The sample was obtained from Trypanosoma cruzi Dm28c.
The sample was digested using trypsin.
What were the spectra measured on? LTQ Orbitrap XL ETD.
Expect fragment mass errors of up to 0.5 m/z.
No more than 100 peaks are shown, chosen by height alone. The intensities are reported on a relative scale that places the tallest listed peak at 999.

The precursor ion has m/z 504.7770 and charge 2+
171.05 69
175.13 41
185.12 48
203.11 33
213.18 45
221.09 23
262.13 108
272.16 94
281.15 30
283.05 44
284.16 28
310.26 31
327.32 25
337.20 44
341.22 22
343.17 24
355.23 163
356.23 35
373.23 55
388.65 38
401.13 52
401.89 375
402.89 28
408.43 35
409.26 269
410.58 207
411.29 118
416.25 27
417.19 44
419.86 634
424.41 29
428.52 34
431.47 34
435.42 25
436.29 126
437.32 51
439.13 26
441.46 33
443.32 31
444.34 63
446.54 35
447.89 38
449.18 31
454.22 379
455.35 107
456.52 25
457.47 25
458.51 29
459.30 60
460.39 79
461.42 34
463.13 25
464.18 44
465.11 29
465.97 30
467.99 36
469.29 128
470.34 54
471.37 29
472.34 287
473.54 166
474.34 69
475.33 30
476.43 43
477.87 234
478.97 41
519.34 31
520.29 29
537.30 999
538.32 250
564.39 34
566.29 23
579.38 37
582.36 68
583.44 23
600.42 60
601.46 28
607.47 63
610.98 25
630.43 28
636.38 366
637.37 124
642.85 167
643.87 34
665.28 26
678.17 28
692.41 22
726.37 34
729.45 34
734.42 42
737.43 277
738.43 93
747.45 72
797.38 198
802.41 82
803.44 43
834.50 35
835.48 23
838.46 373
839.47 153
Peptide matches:
1. GITTVQFSR | 99%
PTMs: none
Chemical formula: C44H73N13O14
Monoisotopic mass: 1007.5400 Da
Cleavages seen: 7 of 8
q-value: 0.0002
Protein: Enoyl-CoA delta isomerase 1, mitochondrial (TCDM_10529, V5B2L9)
Position in protein: 134-142
Measured neutral mass: 1007.539 Da
Residues the ladder does not order: G1-I2
Labelled peaks:
- 175.13: y1
- 262.13: y2
- 409.26: y3
- 537.30: y4
- 636.38: y5
- 737.43: y6
- 838.46: y7
- 419.86: y7 2+
- 171.05: b2
- 272.16: b3
- 373.23: b4
- 472.34: b5
- 600.42: b6
- 747.45: b7
- 834.50: b8
- 519.34: y4-H2O
- 355.23: b4-H2O
- 454.22: b5-H2O
- 582.36: b6-H2O
- 729.45: b7-H2O
- 356.23: b4-H2O isotope
- 455.35: b5-H2O isotope
- 538.32: y4 isotope
- 583.44: b6-H2O isotope
- 601.46: b6 isotope
- 637.37: y5 isotope
- 738.43: y6 isotope
- 835.48: b8 isotope
- 839.47: y7 isotope